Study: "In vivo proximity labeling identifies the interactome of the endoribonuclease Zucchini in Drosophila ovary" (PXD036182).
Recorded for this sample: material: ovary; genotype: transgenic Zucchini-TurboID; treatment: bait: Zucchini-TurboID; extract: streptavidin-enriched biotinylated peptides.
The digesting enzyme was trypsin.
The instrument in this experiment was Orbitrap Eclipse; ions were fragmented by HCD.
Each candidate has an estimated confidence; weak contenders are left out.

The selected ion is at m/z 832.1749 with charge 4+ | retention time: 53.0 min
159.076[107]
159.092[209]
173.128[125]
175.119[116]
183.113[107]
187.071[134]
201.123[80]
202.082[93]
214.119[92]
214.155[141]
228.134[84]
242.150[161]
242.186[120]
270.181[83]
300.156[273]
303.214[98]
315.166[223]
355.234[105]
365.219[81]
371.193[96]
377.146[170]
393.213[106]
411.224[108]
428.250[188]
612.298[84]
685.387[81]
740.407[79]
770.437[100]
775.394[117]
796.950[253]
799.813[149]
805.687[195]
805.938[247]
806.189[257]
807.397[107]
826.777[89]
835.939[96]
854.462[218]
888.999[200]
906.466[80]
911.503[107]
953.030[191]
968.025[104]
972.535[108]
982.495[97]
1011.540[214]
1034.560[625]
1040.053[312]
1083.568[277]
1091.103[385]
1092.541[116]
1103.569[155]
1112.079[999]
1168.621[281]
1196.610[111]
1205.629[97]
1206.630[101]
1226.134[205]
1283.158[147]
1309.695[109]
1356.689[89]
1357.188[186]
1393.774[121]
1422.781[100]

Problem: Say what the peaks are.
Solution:
a2 159.076
y1 175.119
b2 187.071
int GSG 202.082
b3 300.156
int SNI 315.166
b4 371.193
int FND 377.146
y12++ 740.407
y13++ 796.950
y14++ 854.462
y16++ 968.025
y17++ 1011.540
y18++ 1040.053
y19++ 1083.568
y20-NH3++ 1103.569
y20++ 1112.079
y21++ 1168.621
y22++ 1226.134
y23++ 1283.158
y24++ 1356.689
y24++ isotope 1357.188

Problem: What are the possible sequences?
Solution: DAIASGVFNDLGSGSNIDLC[Carbamidomethyl]VIRKGSVEYLR - secure, 99%

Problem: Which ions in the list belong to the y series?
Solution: y1, y12, y13, y14, y16, y17, y18, y19, y20, y21, y22, y23 and y24.

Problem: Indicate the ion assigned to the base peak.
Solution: Assignment for m/z 1112.079: y20++, i.e. the last 20 residues (GSGSNIDLCVIRKGSVEYLR), charge 2+.